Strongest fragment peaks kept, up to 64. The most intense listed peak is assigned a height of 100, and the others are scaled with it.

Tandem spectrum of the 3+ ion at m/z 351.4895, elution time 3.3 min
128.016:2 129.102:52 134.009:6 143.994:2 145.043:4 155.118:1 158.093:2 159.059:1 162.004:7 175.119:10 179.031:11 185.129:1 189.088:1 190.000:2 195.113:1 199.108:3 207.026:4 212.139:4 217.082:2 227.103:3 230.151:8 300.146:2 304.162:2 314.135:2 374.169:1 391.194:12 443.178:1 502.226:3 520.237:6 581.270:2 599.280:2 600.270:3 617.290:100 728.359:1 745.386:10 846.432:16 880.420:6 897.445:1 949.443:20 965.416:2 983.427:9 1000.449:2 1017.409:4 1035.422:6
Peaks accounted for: y1 175.119; y2 304.162; y3 391.194; y4 520.237; y5 617.290; y6 745.386; y7 846.432; y8 949.443; b2 207.026; y1-NH3 158.093; y3-NH3 374.169; y4-H2O 502.226; y5-H2O 599.280; y5-H2O++ 300.146; y6-NH3 728.359; a2 179.031; internal ES-CO 189.088; internal PE-CO 199.108; internal TK-H2O 212.139; internal ES 217.082; internal PE 227.103; internal TK 230.151; internal PES 314.135; internal PESE 443.178
Peptide call: CCTKPESER - 0.99
Modified residues: none; Elemental formula: C40H69N13O16S2; Calculated mass: 1051.4427 Da; Precursor mass error: +3.8 ppm; Explained intensity: 66%; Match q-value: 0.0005; Measured neutral mass: 1051.447 Da; Order not fixed by the main ion series: none

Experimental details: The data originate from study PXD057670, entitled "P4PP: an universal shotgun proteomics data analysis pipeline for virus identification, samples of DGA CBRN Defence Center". A shotgun proteomics data analysis pipeline and database were developed to identify human-infectious virus species from proteomic data. For evaluation, supernatants of Vero cell cultures infected with three Togaviridae (Rio Negro, Sindbis and Pixuna virus) and a negative sample were analysed. Recorded for this sample: strain: Vero; material: cell culture supernatant; extract: SP3 bead-based trypsin digest. Enzyme used for proteolysis: trypsin. Measured on Q Exactive.